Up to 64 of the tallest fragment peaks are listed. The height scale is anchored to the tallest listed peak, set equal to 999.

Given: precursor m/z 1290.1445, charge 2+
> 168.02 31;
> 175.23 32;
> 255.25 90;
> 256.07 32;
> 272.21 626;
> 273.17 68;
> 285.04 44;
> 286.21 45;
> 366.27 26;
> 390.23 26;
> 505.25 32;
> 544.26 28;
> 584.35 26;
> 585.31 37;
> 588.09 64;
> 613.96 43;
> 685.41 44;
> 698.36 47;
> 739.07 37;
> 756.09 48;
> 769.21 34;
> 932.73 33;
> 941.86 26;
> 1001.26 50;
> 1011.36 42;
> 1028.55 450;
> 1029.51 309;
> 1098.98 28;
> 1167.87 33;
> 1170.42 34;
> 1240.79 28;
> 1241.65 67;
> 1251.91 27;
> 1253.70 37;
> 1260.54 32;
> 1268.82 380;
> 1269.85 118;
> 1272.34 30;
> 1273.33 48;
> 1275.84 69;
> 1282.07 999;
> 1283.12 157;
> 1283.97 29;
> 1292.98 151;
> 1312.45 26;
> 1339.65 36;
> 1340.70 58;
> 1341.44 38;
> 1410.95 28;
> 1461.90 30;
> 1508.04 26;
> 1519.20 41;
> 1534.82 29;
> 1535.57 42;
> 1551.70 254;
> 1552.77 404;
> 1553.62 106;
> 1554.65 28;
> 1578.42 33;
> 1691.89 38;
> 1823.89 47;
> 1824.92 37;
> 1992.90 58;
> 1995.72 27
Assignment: RESNTPAPSTQGLPDSWGIIAEPR
Estimated probability: 99%
Mods: none; Monoisotopic mass: 2578.2776 Da; Protein: Insulin receptor substrate 4 (IRS4, O14654); Protein positions: 929-952; Precursor neutral mass: 2578.274 Da
Annotation:
> 168.02 31 [unassigned];
> 175.23 32 [y1];
> 255.25 90 [y2-NH3];
> 256.07 32 [unassigned];
> 272.21 626 [y2];
> 273.17 68 [unassigned];
> 285.04 44 [unassigned];
> 286.21 45 [b2];
> 366.27 26 [unassigned];
> 390.23 26 [unassigned];
> 505.25 32 [unassigned];
> 544.26 28 [unassigned];
> 584.35 26 [unassigned];
> 585.31 37 [y5];
> 588.09 64 [b5];
> 613.96 43 [unassigned];
> 685.41 44 [b6];
> 698.36 47 [y6];
> 739.07 37 [unassigned];
> 756.09 48 [unassigned];
> 769.21 34 [unassigned];
> 932.73 33 [unassigned];
> 941.86 26 [unassigned];
> 1001.26 50 [unassigned];
> 1011.36 42 [y9-NH3];
> 1028.55 450 [y9];
> 1029.51 309 [y9 M+1];
> 1098.98 28 [unassigned];
> 1167.87 33 [unassigned];
> 1170.42 34 [unassigned];
> 1240.79 28 [y11];
> 1241.65 67 [unassigned];
> 1251.91 27 [unassigned];
> 1253.70 37 [unassigned];
> 1260.54 32 [unassigned];
> 1268.82 380 [unassigned];
> 1269.85 118 [unassigned];
> 1272.34 30 [unassigned];
> 1273.33 48 [unassigned];
> 1275.84 69 [unassigned];
> 1282.07 999 [p-NH3++];
> 1283.12 157 [unassigned];
> 1283.97 29 [unassigned];
> 1292.98 151 [unassigned];
> 1312.45 26 [unassigned];
> 1339.65 36 [b13];
> 1340.70 58 [unassigned];
> 1341.44 38 [unassigned];
> 1410.95 28 [unassigned];
> 1461.90 30 [unassigned];
> 1508.04 26 [unassigned];
> 1519.20 41 [unassigned];
> 1534.82 29 [b15-NH3];
> 1535.57 42 [unassigned];
> 1551.70 254 [b15];
> 1552.77 404 [unassigned];
> 1553.62 106 [unassigned];
> 1554.65 28 [unassigned];
> 1578.42 33 [unassigned];
> 1691.89 38 [unassigned];
> 1823.89 47 [y17];
> 1824.92 37 [unassigned];
> 1992.90 58 [unassigned];
> 1995.72 27 [unassigned]

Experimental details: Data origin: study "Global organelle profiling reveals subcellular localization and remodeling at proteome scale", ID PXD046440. Species listed for the study: Homo sapiens and Human coronavirus OC43. Proteolysis was carried out with trypsin. Spectra were acquired by HCD fragmentation; the instrument was Orbitrap Fusion Lumos. Fragment masses are of low resolution, good to about 0.5 m/z.